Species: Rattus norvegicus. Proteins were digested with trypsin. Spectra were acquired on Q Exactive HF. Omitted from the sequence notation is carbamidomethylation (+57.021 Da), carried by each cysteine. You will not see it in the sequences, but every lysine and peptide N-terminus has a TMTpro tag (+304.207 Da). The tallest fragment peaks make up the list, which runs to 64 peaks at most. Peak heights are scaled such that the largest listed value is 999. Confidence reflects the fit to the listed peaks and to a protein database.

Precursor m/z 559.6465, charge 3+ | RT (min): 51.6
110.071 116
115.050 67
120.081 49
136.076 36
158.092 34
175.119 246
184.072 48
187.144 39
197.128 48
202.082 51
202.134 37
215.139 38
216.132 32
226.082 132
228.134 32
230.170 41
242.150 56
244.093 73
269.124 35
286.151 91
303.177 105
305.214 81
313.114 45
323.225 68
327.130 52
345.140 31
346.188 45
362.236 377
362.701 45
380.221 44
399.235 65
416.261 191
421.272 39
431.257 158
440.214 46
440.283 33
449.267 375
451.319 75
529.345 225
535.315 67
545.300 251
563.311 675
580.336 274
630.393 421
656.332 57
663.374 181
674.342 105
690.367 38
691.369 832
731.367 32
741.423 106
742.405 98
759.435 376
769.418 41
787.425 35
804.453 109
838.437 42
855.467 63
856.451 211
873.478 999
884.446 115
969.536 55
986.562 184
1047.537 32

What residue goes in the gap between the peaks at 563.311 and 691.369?
Subtraction gives 128.058, which matches the residue mass of glutamine (Q) (128.059).

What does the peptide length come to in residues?
12 residues.

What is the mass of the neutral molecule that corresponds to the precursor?
1675.918 Da, from (m/z − 1.00728) × 3.

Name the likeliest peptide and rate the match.
- GSNQLNETLLQR: almost certain, 99%

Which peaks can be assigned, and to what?
158.092 y1-NH3
175.119 y1
184.072 int(SN-H2O)
187.144 int(TL-CO)
197.128 int(TL-H2O)
202.082 int(SN)
215.139 int(TL)
226.082 int(NE-H2O)
228.134 int(LN)
242.150 int(QL)
244.093 int(NE)
286.151 y2-NH3
303.177 y2
305.214 tag ion
327.130 int(NET-H2O)
345.140 int(NET)
362.236 b1
380.221 y6^2
399.235 y3-NH3
416.261 y3
421.272 a2
431.257 b2-H2O
449.267 b2
529.345 y4
535.315 a3
545.300 b3-H2O
563.311 b3
630.393 y5
663.374 a4
674.342 b4-NH3
691.369 b4
741.423 y6-H2O
742.405 y6-NH3
759.435 y6
787.425 b5-NH3
804.453 b5
855.467 y7-H2O
856.451 y7-NH3
873.478 y7
969.536 y8-NH3
986.562 y8
1047.537 b7

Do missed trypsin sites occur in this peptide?
None present.